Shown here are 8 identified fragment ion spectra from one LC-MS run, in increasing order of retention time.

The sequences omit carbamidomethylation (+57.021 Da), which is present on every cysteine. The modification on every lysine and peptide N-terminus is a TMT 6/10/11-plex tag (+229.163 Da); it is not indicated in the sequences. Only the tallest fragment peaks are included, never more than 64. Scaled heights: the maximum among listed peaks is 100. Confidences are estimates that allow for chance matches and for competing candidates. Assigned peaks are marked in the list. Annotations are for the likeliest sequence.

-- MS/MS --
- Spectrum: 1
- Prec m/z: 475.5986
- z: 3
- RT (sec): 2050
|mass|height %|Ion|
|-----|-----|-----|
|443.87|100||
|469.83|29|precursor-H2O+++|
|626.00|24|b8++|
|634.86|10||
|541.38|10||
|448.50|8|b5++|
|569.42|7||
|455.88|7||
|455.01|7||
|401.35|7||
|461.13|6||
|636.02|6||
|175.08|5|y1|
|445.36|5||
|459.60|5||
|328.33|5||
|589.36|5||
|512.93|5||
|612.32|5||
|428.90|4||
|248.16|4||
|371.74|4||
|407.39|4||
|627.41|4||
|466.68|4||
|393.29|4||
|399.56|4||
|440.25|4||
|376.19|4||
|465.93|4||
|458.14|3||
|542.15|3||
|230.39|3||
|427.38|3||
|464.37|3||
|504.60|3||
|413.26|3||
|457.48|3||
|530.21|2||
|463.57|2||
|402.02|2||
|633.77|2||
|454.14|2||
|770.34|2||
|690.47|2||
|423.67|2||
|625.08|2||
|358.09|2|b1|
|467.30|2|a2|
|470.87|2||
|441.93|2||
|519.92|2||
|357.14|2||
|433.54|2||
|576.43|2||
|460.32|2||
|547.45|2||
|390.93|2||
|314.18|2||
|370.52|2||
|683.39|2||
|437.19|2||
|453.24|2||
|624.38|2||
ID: QHERDEILR
Assignment confidence: 0.90

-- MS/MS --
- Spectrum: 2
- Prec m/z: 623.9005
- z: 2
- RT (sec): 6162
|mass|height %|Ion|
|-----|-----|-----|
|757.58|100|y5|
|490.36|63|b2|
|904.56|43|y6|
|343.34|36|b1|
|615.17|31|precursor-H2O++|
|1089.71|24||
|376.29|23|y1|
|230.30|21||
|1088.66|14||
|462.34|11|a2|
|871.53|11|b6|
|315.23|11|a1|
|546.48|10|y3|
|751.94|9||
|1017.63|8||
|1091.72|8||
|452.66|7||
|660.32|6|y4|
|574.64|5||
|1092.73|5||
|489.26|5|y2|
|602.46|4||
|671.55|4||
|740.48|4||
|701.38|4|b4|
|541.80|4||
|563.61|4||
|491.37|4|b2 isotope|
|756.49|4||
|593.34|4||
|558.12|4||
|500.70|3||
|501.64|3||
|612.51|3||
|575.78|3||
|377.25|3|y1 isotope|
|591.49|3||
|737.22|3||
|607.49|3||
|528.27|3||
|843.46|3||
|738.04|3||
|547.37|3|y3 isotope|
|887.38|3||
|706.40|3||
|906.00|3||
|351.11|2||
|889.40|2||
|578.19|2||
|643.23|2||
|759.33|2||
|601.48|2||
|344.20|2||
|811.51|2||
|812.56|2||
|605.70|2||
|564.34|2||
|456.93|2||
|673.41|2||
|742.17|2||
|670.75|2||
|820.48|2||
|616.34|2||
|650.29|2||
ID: LFPNGIK
Assignment confidence: 0.95

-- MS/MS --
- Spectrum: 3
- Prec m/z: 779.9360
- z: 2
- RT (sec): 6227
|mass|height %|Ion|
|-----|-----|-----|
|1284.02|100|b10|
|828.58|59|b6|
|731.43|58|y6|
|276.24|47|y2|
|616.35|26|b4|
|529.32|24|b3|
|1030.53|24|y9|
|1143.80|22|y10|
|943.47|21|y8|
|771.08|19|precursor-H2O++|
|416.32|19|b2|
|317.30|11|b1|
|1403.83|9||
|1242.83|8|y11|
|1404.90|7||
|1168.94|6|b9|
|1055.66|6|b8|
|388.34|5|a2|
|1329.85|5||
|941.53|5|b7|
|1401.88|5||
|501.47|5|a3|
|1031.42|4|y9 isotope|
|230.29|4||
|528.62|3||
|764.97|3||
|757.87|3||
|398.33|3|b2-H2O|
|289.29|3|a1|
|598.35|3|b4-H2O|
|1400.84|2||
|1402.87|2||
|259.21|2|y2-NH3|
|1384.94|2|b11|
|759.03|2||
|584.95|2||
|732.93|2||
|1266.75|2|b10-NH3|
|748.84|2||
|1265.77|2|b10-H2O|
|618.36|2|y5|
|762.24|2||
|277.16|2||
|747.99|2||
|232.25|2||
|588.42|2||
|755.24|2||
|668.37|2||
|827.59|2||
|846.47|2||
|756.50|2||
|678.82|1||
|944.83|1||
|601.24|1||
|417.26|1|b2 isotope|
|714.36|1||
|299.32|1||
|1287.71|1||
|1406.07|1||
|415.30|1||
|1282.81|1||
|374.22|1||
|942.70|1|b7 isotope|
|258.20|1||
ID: SVISPDLNLDTR
Assignment confidence: 0.99

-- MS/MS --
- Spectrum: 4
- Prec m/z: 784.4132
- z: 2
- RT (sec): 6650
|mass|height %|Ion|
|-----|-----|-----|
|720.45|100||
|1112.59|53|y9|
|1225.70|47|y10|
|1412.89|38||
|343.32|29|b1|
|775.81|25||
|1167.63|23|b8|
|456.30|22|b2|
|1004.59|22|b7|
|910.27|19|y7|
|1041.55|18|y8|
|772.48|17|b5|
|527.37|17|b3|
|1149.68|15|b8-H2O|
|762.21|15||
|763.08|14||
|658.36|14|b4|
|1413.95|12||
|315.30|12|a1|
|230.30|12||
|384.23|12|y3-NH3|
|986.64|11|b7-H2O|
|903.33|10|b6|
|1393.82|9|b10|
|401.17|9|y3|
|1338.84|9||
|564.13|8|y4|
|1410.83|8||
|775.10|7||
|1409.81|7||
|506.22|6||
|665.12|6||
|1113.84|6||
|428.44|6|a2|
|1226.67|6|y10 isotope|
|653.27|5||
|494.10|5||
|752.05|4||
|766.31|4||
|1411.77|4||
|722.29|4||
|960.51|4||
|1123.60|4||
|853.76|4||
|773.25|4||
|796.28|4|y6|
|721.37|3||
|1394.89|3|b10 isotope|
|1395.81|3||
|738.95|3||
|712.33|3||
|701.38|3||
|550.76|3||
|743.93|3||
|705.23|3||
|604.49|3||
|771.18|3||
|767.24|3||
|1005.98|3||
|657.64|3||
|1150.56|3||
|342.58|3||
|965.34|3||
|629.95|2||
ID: LIAMNMTYPER
Assignment confidence: 0.99

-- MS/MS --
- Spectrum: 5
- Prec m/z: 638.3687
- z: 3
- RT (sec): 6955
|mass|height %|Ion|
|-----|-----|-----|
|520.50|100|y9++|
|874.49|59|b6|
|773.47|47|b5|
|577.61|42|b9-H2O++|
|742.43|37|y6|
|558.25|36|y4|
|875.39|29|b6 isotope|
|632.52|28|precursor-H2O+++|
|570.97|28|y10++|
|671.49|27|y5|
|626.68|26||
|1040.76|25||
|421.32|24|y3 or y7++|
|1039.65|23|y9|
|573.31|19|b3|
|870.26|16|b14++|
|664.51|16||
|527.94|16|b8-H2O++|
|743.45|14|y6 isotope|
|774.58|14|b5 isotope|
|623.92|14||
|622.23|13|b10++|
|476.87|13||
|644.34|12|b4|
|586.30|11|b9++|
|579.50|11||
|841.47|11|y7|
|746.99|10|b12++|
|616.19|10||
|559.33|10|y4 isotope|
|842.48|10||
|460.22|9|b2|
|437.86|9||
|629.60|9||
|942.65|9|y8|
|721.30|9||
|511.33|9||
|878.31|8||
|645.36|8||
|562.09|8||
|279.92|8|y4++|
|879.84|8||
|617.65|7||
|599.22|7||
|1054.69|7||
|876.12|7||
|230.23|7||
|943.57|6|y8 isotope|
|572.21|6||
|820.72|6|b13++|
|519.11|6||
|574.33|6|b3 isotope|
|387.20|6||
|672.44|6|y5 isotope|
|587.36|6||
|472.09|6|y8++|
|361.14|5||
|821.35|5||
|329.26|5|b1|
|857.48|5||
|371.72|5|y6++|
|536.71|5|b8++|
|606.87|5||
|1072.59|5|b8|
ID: VMIAETPTVAIHFVR
Assignment confidence: 0.99

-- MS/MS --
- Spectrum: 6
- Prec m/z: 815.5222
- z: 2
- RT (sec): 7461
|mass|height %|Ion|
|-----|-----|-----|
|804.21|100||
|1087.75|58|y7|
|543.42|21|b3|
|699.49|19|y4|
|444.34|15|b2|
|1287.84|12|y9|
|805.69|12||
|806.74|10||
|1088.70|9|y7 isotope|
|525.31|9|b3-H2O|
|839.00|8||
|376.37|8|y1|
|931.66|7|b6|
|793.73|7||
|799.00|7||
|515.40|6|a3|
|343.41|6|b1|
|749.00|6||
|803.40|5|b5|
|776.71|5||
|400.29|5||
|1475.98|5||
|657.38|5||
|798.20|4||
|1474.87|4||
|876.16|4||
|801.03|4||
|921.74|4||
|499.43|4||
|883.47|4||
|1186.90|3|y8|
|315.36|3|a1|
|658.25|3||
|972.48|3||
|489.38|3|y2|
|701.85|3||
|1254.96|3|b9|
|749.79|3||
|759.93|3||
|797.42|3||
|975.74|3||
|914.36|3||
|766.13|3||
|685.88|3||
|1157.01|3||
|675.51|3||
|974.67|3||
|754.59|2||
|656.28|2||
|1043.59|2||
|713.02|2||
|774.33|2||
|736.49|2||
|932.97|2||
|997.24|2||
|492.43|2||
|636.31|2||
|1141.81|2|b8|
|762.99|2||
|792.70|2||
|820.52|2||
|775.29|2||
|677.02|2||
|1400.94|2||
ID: ITVPYQPLLK
Assignment confidence: 0.90

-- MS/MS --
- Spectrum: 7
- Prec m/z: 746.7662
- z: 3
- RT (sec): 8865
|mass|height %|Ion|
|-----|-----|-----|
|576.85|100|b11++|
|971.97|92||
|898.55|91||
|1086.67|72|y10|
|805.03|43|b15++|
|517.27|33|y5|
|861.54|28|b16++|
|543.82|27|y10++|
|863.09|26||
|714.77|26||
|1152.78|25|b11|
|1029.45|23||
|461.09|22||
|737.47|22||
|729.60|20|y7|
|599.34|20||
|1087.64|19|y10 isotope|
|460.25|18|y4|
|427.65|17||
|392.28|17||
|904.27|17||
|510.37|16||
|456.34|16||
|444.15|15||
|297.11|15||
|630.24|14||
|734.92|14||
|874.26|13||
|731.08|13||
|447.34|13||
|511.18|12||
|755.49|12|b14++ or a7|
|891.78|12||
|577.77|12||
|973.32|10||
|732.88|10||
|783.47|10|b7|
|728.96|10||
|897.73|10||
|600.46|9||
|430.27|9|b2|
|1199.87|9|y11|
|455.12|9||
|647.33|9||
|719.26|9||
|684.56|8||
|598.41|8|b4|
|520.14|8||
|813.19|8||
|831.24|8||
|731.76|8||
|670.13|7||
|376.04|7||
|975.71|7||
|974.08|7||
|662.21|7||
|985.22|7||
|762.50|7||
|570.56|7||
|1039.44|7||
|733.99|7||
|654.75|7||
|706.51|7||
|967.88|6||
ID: TVPAAGGAGQLPFIVLGGDIR
Assignment confidence: 0.90

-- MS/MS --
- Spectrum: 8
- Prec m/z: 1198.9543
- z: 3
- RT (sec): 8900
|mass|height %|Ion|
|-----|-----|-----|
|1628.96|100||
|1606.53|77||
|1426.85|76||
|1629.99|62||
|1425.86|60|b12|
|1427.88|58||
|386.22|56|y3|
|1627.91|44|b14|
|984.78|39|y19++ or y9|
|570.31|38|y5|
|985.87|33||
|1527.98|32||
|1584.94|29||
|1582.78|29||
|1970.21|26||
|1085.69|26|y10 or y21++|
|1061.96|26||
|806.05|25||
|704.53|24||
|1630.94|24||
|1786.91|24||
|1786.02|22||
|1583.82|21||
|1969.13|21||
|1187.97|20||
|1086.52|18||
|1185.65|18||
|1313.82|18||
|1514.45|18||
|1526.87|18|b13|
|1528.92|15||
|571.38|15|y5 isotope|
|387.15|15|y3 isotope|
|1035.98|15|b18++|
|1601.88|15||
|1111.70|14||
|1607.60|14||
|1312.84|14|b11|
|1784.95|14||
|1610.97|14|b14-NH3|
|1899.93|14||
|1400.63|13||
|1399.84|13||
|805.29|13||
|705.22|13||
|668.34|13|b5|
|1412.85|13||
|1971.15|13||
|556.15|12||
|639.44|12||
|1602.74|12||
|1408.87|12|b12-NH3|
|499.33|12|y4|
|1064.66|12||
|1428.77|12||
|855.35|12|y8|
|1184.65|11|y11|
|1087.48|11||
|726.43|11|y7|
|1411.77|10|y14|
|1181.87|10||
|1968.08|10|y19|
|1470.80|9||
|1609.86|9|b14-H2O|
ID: ANPGVVDEVTTITTPGECIGAVVTEEGVAINPR
Assignment confidence: 0.90

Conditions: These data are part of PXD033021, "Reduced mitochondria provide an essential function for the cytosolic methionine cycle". Organism of origin: Paratrimastix pyriformis. Recorded for this sample: material: cells; tmt channels: differential centrifugation subcellular fractions (LOPIT). The protease here was trypsin. These are CID spectra acquired on Orbitrap Fusion. Low-resolution MS/MS; allow 0.5 m/z on fragment masses.